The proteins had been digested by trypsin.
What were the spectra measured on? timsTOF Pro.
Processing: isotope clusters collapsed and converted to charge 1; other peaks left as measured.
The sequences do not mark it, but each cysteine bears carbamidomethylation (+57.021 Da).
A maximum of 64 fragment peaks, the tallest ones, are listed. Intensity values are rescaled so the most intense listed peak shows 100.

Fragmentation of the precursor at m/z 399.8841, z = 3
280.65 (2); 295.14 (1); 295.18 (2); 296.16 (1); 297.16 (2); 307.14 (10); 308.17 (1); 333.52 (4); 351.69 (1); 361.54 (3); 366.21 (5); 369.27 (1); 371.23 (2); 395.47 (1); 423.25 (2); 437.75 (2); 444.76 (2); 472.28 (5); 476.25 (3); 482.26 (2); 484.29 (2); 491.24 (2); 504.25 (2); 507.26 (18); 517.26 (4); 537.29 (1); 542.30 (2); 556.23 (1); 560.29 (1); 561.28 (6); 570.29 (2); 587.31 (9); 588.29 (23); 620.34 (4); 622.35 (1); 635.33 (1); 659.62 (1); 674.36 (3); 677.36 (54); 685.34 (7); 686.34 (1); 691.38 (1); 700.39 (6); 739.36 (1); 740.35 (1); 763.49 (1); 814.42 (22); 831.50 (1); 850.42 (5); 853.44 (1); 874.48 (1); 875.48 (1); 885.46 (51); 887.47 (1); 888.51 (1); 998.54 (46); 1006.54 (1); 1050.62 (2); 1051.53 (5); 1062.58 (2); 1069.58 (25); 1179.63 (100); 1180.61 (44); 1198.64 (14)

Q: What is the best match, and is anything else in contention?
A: QALAHGLK(lac)CK, probability 0.90

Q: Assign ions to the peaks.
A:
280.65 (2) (b6-H2O++); 295.14 (1) (unknown); 295.18 (2) (unknown); 296.16 (1) (b3-NH3); 297.16 (2) (unknown); 307.14 (10) (y2); 308.17 (1) (unknown); 333.52 (4) (y8+++); 351.69 (1) (unknown); 361.54 (3) (unknown); 366.21 (5) (b4-H2O); 369.27 (1) (unknown); 371.23 (2) (GLK(lac) internal); 395.47 (1) (unknown); 423.25 (2) (unknown); 437.75 (2) (b8-NH3++); 444.76 (2) (unknown); 472.28 (5) (unknown); 476.25 (3) (unknown); 482.26 (2) (unknown); 484.29 (2) (unknown); 491.24 (2) (unknown); 504.25 (2) (b5-NH3); 507.26 (18) (y3); 517.26 (4) (b9-H2O++); 537.29 (1) (unknown); 542.30 (2) (unknown); 556.23 (1) (unknown); 560.29 (1) (b6-H2O); 561.28 (6) (b6-NH3); 570.29 (2) (unknown); 587.31 (9) (unknown); 588.29 (23) (unknown); 620.34 (4) (y4); 622.35 (1) (unknown); 635.33 (1) (unknown); 659.62 (1) (unknown); 674.36 (3) (b7-NH3); 677.36 (54) (y5); 685.34 (7) (unknown); 686.34 (1) (unknown); 691.38 (1) (b7); 700.39 (6) (unknown); 739.36 (1) (unknown); 740.35 (1) (unknown); 763.49 (1) (unknown); 814.42 (22) (y6); 831.50 (1) (unknown); 850.42 (5) (unknown); 853.44 (1) (unknown); 874.48 (1) (b8-NH3); 875.48 (1) (unknown); 885.46 (51) (y7); 887.47 (1) (unknown); 888.51 (1) (unknown); 998.54 (46) (y8); 1006.54 (1) (unknown); 1050.62 (2) (unknown); 1051.53 (5) (b9); 1062.58 (2) (unknown); 1069.58 (25) (y9); 1179.63 (100) (unknown); 1180.61 (44) (unknown); 1198.64 (14) (unknown)